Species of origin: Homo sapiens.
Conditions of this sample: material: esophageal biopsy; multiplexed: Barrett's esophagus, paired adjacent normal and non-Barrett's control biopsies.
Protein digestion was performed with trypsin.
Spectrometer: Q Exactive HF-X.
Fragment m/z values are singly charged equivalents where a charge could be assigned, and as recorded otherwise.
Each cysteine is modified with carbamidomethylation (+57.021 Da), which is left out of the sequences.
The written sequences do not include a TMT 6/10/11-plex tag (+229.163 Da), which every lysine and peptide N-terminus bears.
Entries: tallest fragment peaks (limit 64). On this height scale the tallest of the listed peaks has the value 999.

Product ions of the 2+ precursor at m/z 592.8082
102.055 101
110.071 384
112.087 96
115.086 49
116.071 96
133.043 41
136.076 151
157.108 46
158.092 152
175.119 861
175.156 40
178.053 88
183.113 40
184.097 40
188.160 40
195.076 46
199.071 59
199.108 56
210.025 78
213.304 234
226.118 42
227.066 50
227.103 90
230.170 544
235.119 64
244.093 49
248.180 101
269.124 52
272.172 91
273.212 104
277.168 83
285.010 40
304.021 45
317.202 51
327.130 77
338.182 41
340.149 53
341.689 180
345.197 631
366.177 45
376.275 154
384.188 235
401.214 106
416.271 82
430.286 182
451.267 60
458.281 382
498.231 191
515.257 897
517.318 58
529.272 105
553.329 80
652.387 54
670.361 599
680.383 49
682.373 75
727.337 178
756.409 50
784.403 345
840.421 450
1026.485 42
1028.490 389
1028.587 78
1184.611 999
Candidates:
* DLPDNPER [very high]
Formula: C47[13C]4H82N13[15N]O18
Monoisotopic mass: 1183.6036 Da
Mass error: -1.5 ppm
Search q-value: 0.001
Observed mass: 1183.602 Da
Ion assignments: 102.055 (immonium E); 112.087 (immonium R-NH3); 157.108 (y1-H2O+); 158.092 (y1-NH3+); 175.119 (y1+); 199.108 (internal PE-CO); 227.103 (internal PE); 230.170 (tag ion); 317.202 (a1+); 327.130 (internal PDN); 345.197 (b1+); 384.188 (y3-NH3+); 401.214 (y3+); 430.286 (a2+); 458.281 (b2+); 498.231 (y4-NH3+); 515.257 (y4+); 670.361 (b4+); 727.337 (y6+); 756.409 (a5+); 784.403 (b5+); 840.421 (y7+); 1184.611 (p+)